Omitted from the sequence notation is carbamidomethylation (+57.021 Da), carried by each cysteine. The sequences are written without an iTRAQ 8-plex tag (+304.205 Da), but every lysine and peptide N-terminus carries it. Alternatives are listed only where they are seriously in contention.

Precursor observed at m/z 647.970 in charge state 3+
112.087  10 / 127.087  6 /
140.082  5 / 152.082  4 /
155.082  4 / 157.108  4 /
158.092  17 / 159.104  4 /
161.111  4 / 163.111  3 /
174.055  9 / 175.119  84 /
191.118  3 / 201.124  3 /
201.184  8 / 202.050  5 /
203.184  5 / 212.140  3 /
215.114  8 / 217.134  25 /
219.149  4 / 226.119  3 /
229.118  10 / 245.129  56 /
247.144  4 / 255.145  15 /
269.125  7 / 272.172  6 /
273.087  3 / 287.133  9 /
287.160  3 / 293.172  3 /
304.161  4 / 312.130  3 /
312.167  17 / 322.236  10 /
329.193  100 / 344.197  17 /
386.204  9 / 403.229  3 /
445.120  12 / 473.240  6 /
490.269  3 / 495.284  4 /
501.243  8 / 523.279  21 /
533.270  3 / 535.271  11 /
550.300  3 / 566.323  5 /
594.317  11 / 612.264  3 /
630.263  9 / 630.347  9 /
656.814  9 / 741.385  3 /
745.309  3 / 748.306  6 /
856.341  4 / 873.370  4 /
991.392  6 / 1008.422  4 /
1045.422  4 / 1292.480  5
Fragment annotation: 175.119 is y1 +R | 272.172 is y2 +P | 329.193 is y3 +G | 501.243 is y5 +GD | 745.309 is y7 +DE | 873.370 is y8 +Q | 1045.422 is y10 +GD | 523.279 is b1 +W(diox) | 594.317 is b2 +A | 741.385 is b3 +F | 535.271 is b6 2+ +RGD | 656.814 is b8 2+ +QD | 157.108 is y1-H2O | 158.092 is y1-NH3 | 255.145 is y2-NH3 | 312.167 is y3-NH3 | 612.264 is y6-H2O | 856.341 is y8-NH3 | 495.284 is a1 | 566.323 is a2 | 127.087 is int GP-CO | 155.082 is int GP | 112.087 is R-NH3 immonium
Hits:
1) W(diox)AFRGDQDEGDGPR, high
Theoretical neutral mass: 1940.8920 Da
Bond coverage: 11 of 13
Source protein: PNMA family member 8B (Pnma8b, D3ZQN3)
Protein positions: 233-246

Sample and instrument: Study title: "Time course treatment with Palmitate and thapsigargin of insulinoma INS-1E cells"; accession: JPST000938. Sample species: Rattus rattus. Sample conditions: material: INS-1E insulinoma cells; strain: INS-1E. The proteins had been digested by trypsin. Spectra were recorded on LTQ Orbitrap Velos using HCD fragmentation.